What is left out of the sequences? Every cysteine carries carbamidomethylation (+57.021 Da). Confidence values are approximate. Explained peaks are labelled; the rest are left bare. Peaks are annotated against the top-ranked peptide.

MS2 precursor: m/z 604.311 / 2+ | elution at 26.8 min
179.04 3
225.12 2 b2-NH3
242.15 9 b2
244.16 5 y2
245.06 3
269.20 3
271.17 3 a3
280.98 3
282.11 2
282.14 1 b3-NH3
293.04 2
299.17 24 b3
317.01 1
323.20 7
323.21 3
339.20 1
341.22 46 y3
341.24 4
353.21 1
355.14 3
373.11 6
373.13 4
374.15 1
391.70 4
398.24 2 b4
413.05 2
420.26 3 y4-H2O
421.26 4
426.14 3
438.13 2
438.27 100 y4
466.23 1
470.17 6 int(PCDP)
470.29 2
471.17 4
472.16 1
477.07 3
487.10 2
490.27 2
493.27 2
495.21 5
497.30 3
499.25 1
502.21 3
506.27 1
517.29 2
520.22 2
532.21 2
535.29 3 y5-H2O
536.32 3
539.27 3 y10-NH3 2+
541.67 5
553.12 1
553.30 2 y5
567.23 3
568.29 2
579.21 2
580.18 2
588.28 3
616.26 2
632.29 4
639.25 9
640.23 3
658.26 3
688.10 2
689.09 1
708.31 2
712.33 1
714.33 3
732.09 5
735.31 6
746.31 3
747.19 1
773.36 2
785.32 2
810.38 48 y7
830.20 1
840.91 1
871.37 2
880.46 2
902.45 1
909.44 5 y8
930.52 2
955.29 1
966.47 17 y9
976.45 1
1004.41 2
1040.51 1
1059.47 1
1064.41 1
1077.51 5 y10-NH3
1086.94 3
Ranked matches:
#1 LQGVPCDPPPK (prob. 99%)
Chemical formula: C53H86N14O16S
Cleavages seen: 7 of 10
Residues the ladder does not order: L1-Q2, P5-C6, P10-K11

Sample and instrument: Peptides were produced with trypsin as the protease. The instrument in this experiment was timsTOF Pro.